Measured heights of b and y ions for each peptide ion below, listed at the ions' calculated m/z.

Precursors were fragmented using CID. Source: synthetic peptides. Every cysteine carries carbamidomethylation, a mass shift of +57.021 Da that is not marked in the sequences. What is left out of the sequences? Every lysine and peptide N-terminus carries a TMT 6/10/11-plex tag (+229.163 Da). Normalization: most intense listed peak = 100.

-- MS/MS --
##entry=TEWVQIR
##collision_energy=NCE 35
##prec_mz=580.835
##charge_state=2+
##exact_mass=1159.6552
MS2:
986.551;40.0% = b6, 873.467;100.0% = b5, 830.452;32.0% = y6,
745.408;67.0% = b4, 701.409;73.0% = y5, 646.340;60.0% = b3,
515.330;12.0% = y4, 460.260;61.0% = b2, 416.262;11.0% = y3,
331.218;13.0% = b1, 288.203;6.0% = y2, 175.119;15.0% = y1

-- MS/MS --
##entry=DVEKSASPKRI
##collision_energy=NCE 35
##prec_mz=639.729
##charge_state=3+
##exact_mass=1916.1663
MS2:
1175.667;2.2% = b7, 1088.635;2.2% = b6, 1017.598;2.2% = b5,
987.615;6.7% = y7, 930.566;4.4% = b4, 900.583;4.4% = y6,
829.546;8.9% = y5, 815.493;28.9% = b9^2+, 786.995;100.0% = y10^2+,
742.514;11.1% = y4, 737.461;13.3% = y9^2+, 672.940;60.0% = y8^2+,
645.461;2.2% = y3, 588.337;51.1% = b7^2+, 573.308;42.2% = b3,
544.821;17.8% = b6^2+, 509.303;8.9% = b5^2+, 494.311;6.7% = y7^2+,
465.787;8.9% = b4^2+, 450.795;6.7% = y6^2+, 444.266;6.7% = b2,
415.276;4.4% = y5^2+, 371.760;4.4% = y4^2+, 345.197;26.7% = b1

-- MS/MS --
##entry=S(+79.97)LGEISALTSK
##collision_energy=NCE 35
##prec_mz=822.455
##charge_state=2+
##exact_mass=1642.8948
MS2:
1268.634;14.0% = b10, 1247.741;58.0% = y10, 1181.602;4.0% = b9,
1134.657;51.0% = y9, 1080.554;41.0% = b8, 1077.635;18.0% = y8,
967.470;8.0% = b7, 948.593;87.0% = y7, 896.433;8.0% = b6,
835.509;100.0% = y6, 809.401;45.0% = b5, 748.477;48.0% = y5,
696.317;63.0% = b4, 677.440;51.0% = y4, 624.374;18.0% = y10^2+,
567.832;3.0% = y9^2+, 567.274;14.0% = b3, 564.355;55.0% = y3,
539.321;4.0% = y8^2+, 510.253;1.0% = b2, 474.800;3.0% = y7^2+,
463.308;30.0% = y2, 397.169;21.0% = b1, 376.276;59.0% = y1,
374.742;3.0% = y5^2+

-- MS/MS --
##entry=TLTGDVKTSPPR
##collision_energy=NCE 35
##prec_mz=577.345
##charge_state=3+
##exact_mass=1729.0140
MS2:
778.458;6.0% = b11^2+, 729.932;1.0% = b10^2+, 717.398;38.0% = b5,
700.409;7.0% = y11^2+, 681.406;22.0% = b9^2+, 643.867;4.0% = y10^2+,
637.890;3.0% = b8^2+, 593.343;2.0% = y9^2+, 587.366;4.0% = b7^2+,
564.832;3.0% = y8^2+, 557.304;4.0% = y5, 545.350;2.0% = b3,
507.319;100.0% = y7^2+, 457.785;2.0% = y6^2+, 456.257;2.0% = y4,
444.302;2.0% = b2, 369.224;4.0% = y3, 331.218;2.0% = b1

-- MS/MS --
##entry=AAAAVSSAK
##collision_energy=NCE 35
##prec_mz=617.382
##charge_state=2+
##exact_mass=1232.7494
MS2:
933.557;32.4% = y8, 862.520;25.7% = y7, 858.488;14.9% = b8,
791.482;45.9% = y6, 787.451;5.4% = b7, 720.445;50.0% = y5,
700.419;23.0% = b6, 621.377;8.1% = y4, 534.345;23.0% = y3,
514.319;100.0% = b4, 447.313;18.9% = y2, 443.282;56.7% = b3,
376.276;47.3% = y1, 372.244;43.2% = b2, 301.207;28.4% = b1

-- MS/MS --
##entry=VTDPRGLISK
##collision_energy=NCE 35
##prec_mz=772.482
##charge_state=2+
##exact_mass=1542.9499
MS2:
999.651;73.0% = y7, 746.497;6.0% = y5, 642.366;2.0% = b4,
576.392;2.0% = y3, 545.313;64.0% = b3, 500.329;100.0% = y7^2+,
463.308;3.0% = y2, 430.286;1.0% = b2, 376.276;2.0% = y1,
329.239;2.0% = b1

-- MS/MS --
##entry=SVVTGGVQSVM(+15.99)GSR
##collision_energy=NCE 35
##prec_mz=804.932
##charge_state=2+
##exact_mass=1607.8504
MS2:
1193.594;50.0% = y12, 1094.526;100.0% = y11, 993.478;50.0% = y10,
616.387;50.0% = b4, 515.339;100.0% = b3, 416.271;100.0% = b2

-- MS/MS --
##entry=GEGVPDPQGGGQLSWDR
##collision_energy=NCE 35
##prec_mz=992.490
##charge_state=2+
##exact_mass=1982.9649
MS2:
1809.860;4.0% = b16, 1568.745;2.0% = y15, 1421.722;1.0% = b13,
1412.655;14.0% = y13, 1200.576;100.0% = y11, 1009.515;1.0% = b8,
975.464;3.0% = y9, 918.443;1.0% = y8, 861.421;4.0% = y7,
784.404;85.0% = b6, 572.324;18.0% = b4, 473.256;7.0% = b3,
416.234;5.0% = b2

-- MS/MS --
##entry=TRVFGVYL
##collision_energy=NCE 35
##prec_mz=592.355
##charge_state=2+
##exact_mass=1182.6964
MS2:
1052.609;11.0% = b7, 889.546;56.0% = b6, 853.493;4.0% = y7,
790.477;12.0% = b5, 733.456;4.0% = b4, 526.808;100.0% = b7^2+,
487.319;21.0% = b2, 445.276;59.0% = b6^2+, 427.250;2.0% = y7^2+,
395.742;23.0% = b5^2+, 367.232;6.0% = b4^2+, 331.218;2.0% = b1,
295.165;28.0% = y2

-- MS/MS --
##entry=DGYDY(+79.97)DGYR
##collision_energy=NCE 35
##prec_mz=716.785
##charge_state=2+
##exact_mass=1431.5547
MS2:
1258.450;15.0% = b8, 1095.387;16.0% = b7, 1088.372;46.0% = y8,
1038.365;100.0% = b6, 1031.351;5.0% = y7, 923.339;5.0% = b5,
868.287;5.0% = y6, 753.260;43.0% = y5, 680.309;65.0% = b4,
565.282;7.0% = b3, 510.231;2.0% = y4, 402.219;4.0% = b2,
395.204;81.0% = y3, 377.134;3.0% = y5^2+, 345.197;29.0% = b1,
338.182;6.0% = y2

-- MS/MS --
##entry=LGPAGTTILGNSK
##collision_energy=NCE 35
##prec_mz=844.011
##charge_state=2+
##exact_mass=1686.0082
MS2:
1344.768;100.0% = y12, 1311.747;16.7% = b12, 1287.747;58.3% = y11,
1224.715;8.3% = b11, 1190.694;8.3% = y10, 1119.657;50.0% = y9,
1110.672;8.3% = b10, 1062.636;29.2% = y8, 1053.651;62.5% = b9,
961.588;41.7% = y7, 940.567;50.0% = b8, 860.540;54.2% = y6,
827.482;50.0% = b7, 747.456;95.8% = y5, 726.435;25.0% = b6,
672.888;4.2% = y12^2+, 634.372;95.8% = y4, 625.387;20.8% = b5,
577.351;12.5% = y3, 568.366;20.8% = b4, 463.308;25.0% = y2,
430.774;4.2% = y6^2+, 400.276;33.3% = b2, 376.276;33.3% = y1,
343.254;58.3% = b1

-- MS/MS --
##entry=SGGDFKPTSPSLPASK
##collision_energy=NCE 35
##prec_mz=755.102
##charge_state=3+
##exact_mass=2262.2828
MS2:
1632.900;2.0% = b12, 1335.731;2.0% = b9, 1213.699;25.0% = y10,
1050.598;10.0% = b6, 1015.599;9.0% = y8, 974.051;14.0% = y15^2+,
945.540;3.0% = y14^2+, 944.514;3.0% = b15^2+, 928.567;44.0% = y7,
900.998;8.0% = b14^2+, 865.480;4.0% = b13^2+, 859.516;100.0% = y12^2+,
831.514;5.0% = y6, 816.953;52.0% = b12^2+, 785.982;9.0% = y11^2+,
760.411;21.0% = b11^2+, 744.482;7.0% = y5, 716.895;5.0% = b10^2+,
693.341;3.0% = b5, 668.369;56.0% = b9^2+, 631.398;100.0% = y4,
624.853;20.0% = b8^2+, 607.353;3.0% = y10^2+, 574.329;3.0% = b7^2+,
546.272;68.0% = b4, 534.345;4.0% = y3, 525.803;45.0% = b6^2+,
464.787;1.0% = y7^2+, 463.308;12.0% = y2, 431.245;3.0% = b3,
376.276;7.0% = y1, 317.202;3.0% = b1, 316.202;1.0% = y4^2+

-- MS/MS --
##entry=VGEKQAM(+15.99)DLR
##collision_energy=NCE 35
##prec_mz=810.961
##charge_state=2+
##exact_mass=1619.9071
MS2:
1446.803;7.0% = b9, 1333.719;100.0% = b8, 1292.683;8.0% = y9,
1235.661;2.0% = y8, 1218.692;3.0% = b7, 1106.619;8.0% = y7,
1071.656;2.0% = b6, 1000.619;4.0% = b5, 872.561;3.0% = b4,
749.361;23.0% = y6, 723.905;6.0% = b9^2+, 667.363;6.0% = b8^2+,
646.845;4.0% = y9^2+, 621.302;3.0% = y5, 618.334;1.0% = y8^2+,
553.813;5.0% = y7^2+, 515.303;12.0% = b3, 403.230;3.0% = y3,
386.260;2.0% = b2, 329.239;5.0% = b1, 288.203;93.0% = y2